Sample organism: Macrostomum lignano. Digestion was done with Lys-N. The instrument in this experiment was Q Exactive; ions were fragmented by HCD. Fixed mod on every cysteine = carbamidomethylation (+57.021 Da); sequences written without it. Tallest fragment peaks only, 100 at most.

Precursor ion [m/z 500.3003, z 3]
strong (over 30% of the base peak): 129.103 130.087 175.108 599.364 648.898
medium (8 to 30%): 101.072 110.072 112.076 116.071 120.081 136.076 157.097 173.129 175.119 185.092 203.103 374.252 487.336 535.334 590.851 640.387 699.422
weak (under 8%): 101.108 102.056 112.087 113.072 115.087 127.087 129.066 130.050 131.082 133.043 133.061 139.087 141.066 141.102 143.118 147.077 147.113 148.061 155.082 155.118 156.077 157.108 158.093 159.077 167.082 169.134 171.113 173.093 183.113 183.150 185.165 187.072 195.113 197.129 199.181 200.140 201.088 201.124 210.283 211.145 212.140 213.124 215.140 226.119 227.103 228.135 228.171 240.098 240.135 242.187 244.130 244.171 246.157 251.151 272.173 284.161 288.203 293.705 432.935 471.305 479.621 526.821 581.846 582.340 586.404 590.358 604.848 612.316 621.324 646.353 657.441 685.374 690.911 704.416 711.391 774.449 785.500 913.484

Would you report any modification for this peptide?
No modification to report.

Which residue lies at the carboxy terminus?
Arginine, i.e. R.

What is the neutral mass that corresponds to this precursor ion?
Evaluating 3 × (m/z − 1.00728) gives 1497.879 Da.

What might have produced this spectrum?
#1 TTVQQRGAAVIKAR	almost certain, 99%

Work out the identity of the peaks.
* 175.119 = y1
* 246.157 = y2
* 374.252 = y3
* 487.336 = y4
* 244.171 = y4²⁺
* 586.404 = y5
* 293.705 = y5²⁺
* 657.441 = y6
* 785.500 = y8
* 471.305 = y9²⁺
* 535.334 = y10²⁺
* 599.364 = y11²⁺
* 648.898 = y12²⁺
* 432.935 = y12³⁺
* 699.422 = y13²⁺
* 203.103 = b2
* 913.484 = b9
* 157.108 = y1-H2O
* 158.093 = y1-NH3
* 526.821 = y10-NH3²⁺
* 590.851 = y11-NH3²⁺
* 640.387 = y12-NH3²⁺
* 690.911 = y13-NH3²⁺
* 185.092 = b2-H2O
* 284.161 = b3-H2O
* 175.108 = a2
* 129.066 = int(GA)
* 143.118 = int(AV-CO)
* 171.113 = int(AV)
* 173.129 = int(TV-CO)
* 183.113 = int(TV-H2O)
* 200.140 = int(KA)
* 201.124 = int(TV)
* 228.135 = int(VQ)
* 242.187 = int(IK)
* 101.072 = imm Q
* 101.108 = imm K
* 112.087 = imm R-NH3